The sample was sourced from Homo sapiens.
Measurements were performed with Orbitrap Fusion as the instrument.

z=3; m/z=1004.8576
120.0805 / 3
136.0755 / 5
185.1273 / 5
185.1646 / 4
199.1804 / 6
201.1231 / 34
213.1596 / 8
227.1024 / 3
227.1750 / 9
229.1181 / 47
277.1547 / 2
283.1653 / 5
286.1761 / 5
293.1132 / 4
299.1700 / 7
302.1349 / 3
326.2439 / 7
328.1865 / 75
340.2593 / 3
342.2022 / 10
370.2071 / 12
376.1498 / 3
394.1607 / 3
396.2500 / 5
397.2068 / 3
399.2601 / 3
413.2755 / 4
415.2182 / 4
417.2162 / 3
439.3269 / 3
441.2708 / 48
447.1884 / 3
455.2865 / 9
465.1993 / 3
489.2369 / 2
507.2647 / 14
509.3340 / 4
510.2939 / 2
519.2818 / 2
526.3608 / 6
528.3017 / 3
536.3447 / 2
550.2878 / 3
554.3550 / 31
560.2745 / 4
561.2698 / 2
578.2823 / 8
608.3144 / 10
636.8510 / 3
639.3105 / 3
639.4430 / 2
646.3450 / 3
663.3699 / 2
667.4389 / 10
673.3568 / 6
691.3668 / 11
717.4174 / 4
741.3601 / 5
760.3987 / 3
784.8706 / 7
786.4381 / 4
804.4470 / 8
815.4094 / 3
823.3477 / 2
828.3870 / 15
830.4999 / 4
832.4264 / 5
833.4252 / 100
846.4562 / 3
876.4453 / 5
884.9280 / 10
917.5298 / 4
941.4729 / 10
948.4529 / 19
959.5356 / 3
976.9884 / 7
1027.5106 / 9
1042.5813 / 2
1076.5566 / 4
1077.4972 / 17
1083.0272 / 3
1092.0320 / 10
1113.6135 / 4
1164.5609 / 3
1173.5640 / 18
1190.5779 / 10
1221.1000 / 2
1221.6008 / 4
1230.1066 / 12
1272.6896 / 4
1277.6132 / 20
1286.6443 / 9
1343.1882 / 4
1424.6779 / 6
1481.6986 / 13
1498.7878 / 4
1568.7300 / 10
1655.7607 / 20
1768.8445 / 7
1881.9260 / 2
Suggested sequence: DLVILLYETALLSSGFSLEDPQTHANR(+10.01)
How sure: 0.99
Competing matches: nothing close
Mods: a heavy SILAC label on R27
Molecular formula: C128[13C]6H212N30[15N]4O44
Protein's organism: Homo sapiens
Neutral mass: 3011.551 Da
Matched peaks: y1 185.1273, y2 299.1700, y3 370.2071, y4 507.2647, y5 608.3144, y7 833.4252, y7²⁺ 417.2162, y8 948.4529, y9 1077.4972, y10 1190.5779, y11 1277.6132, y11²⁺ 639.3105, y12 1424.6779, y13 1481.6986, y13²⁺ 741.3601, y14 1568.7300, y14²⁺ 784.8706, y15 1655.7607, y15²⁺ 828.3870, y16 1768.8445, y16²⁺ 884.9280, y17 1881.9260, y17²⁺ 941.4729, y18²⁺ 976.9884, y19²⁺ 1027.5106, y20²⁺ 1092.0320, y21²⁺ 1173.5640, y22²⁺ 1230.1066, y23²⁺ 1286.6443, y24²⁺ 1343.1882, b2 229.1181, b3 328.1865, b4 441.2708, b5 554.3550, b6 667.4389, b7 830.4999, b8 959.5356, y7-H2O 815.4094, y20-H2O²⁺ 1083.0272, y21-H2O²⁺ 1164.5609, y22-H2O²⁺ 1221.1000, y22-NH3²⁺ 1221.6008, b5-H2O 536.3447, b9-H2O 1042.5813, b10-H2O 1113.6135, a2 201.1231, a4 413.2755, a5 526.3608, a6 639.4430, LV-CO internal 185.1646, IL-CO internal 199.1804, LV internal 213.1596, IL internal 227.1750, LY internal 277.1547, TAL internal 286.1761, YE internal 293.1132, ETA internal 302.1349, LVI internal 326.2439, ILL internal 340.2593, YET-H2O internal 376.1498, YET internal 394.1607, TALL internal 399.2601, ETAL internal 415.2182, LVIL internal 439.3269, YETA internal 465.1993, LLYE internal 519.2818, immonium F 120.0805, immonium Y 136.0755